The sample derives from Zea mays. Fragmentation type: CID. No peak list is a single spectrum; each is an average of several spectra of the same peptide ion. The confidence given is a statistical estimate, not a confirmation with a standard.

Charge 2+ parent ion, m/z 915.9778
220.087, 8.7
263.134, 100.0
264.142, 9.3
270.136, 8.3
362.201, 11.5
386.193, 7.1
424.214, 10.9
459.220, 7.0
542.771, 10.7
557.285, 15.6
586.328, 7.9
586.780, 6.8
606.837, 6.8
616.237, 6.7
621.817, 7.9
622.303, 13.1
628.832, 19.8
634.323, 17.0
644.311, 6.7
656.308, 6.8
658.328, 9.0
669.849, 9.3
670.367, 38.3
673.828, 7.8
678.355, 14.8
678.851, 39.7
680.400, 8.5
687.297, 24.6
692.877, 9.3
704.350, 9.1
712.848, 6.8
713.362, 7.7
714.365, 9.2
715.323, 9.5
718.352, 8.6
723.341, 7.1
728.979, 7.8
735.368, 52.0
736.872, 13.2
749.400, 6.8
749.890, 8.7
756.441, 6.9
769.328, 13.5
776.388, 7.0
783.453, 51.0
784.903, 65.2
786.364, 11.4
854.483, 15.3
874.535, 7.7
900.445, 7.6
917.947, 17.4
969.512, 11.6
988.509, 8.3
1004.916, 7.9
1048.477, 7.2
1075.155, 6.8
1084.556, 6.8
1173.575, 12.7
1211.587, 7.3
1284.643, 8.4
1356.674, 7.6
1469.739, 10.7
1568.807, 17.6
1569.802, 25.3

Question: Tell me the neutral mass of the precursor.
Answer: 1829.941 Da, from (m/z − 1.00728) × 2.

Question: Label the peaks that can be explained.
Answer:
* 263.134 = y2 +PF
* 362.201 = y3 +V
* 1048.477 = y10
* 557.285 = b5
* 670.367 = b6 +L
* 783.453 = b7 +L
* 854.483 = b8 +A
* 969.512 = b9 +D
* 1084.556 = b10 +D
* 542.771 = b10++
* 1284.643 = b12 +SL
* 678.355 = b13++ +A
* 1469.739 = b14 +N
* 735.368 = b14++
* 1568.807 = b15 +V
* 784.903 = b15++
* 459.220 = y4-NH3
* 634.323 = b12-NH3++
* 776.388 = b15-NH3++
* 386.193 = int. SLAN
* 264.142 = y2 isotope
* 1569.802 = b15 isotope

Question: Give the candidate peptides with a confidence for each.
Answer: KELDALLADDSLANVPF
Certainty: 0.99

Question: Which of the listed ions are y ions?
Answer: y2, y3 and y10.

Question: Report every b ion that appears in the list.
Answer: b5, b6, b7, b8, b9, b10, b12, b13, b14 and b15.

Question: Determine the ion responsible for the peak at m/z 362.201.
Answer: Ion: y3. m/z: 362.201. Corresponds to the last 3 residues (VPF), charge 1+.